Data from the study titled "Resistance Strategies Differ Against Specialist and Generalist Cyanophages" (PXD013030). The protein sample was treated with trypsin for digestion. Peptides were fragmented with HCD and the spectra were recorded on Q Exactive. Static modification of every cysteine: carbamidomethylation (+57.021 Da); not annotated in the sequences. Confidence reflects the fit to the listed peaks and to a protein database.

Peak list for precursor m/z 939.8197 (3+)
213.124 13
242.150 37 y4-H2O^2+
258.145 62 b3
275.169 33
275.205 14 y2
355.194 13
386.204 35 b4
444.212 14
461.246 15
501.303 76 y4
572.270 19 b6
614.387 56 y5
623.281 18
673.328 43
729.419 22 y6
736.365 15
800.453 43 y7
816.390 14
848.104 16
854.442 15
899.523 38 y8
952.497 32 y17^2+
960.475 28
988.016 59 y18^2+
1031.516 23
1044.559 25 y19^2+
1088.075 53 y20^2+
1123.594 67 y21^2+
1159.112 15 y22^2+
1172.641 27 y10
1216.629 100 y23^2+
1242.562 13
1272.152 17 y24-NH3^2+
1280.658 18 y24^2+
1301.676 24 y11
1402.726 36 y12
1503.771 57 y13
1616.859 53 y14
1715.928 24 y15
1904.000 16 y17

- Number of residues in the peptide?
  Peptide length = 27 residues.

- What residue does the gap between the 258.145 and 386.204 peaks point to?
  The two peaks differ by 128.059; this matches glutamine (Q), residue mass 128.059.

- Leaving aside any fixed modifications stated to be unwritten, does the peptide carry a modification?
  Yes. What should be reported: deamidation on N5.

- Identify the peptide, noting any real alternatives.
  SGLQN(deam)AASIAGMVLTTECIVADLPEKK [very strong]

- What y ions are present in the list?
  y2, y4, y5, y6, y7, y8, y10, y11, y12, y13, y14, y15, y17, y18, y19, y20, y21, y22, y23 and y24.

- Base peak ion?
  The peak at m/z 1216.629 belongs to y23^2+, i.e. the last 23 residues (NAASIAGMVLTTECIVADLPEKK), charge 2+.

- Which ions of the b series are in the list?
  b3, b4 and b6.

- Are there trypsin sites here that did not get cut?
  Missed cleavage count: 1; located after K26.